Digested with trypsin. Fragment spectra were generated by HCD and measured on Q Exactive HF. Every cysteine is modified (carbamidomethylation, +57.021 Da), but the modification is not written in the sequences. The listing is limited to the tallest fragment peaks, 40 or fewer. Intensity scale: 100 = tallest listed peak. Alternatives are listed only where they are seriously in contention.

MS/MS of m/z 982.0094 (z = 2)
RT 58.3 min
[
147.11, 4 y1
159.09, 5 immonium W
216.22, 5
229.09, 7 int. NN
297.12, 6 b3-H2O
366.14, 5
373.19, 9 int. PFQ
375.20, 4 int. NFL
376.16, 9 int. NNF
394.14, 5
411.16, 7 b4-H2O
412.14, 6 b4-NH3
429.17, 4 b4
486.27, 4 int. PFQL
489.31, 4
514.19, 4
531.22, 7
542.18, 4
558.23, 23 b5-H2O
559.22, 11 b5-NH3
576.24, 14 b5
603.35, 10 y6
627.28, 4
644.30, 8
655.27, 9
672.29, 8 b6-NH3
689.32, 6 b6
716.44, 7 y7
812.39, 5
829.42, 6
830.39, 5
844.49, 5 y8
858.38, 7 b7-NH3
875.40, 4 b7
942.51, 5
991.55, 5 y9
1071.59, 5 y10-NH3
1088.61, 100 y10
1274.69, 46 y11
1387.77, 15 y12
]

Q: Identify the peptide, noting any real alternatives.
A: EANNFLWPFQLNSAALK
Match probability: 99%